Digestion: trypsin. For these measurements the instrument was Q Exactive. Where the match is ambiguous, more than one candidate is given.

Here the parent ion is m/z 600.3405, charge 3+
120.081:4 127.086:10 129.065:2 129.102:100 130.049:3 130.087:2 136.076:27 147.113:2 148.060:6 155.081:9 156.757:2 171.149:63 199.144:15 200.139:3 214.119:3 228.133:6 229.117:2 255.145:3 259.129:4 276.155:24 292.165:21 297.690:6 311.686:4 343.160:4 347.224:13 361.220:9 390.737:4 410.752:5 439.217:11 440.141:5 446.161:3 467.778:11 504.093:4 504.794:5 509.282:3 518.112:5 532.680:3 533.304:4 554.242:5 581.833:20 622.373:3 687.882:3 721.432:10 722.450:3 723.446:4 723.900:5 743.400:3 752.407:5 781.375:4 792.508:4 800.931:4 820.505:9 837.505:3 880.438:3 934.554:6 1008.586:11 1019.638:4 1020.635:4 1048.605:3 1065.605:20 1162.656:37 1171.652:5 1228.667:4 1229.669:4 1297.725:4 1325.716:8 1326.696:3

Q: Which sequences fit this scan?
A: VVPGPTRLVVNLDYKE, almost certain

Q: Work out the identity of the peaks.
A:
m/z 130.049: y1-H2O
m/z 136.076: imm Y
m/z 148.060: y1
m/z 171.149: a2
m/z 199.144: b2
m/z 259.129: y2-NH3
m/z 276.155: y2
m/z 343.160: NLD internal
m/z 410.752: b8 2+
m/z 439.217: y3
m/z 509.282: PGPTR internal
m/z 533.304: b6-H2O
m/z 554.242: y4
m/z 723.900: y12 2+
m/z 743.400: y13-H2O 2+
m/z 752.407: y13 2+
m/z 781.375: y6
m/z 792.508: a8
m/z 800.931: y14 2+
m/z 820.505: b8
m/z 880.438: y7

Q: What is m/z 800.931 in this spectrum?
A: The peak at m/z 800.931 is y14 2+: the last 14 residues (PGPTRLVVNLDYKE), charge 2+.

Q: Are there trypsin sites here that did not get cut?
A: Missed cleavage count: 2; located after R7 and K15.

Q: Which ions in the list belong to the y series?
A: y1, y2, y3, y4, y6, y7, y12, y13 and y14.

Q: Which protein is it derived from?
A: Allergen Asp f 4 (AFUA_2G03830, O60024, Aspergillus fumigatus), residues 307 to 322.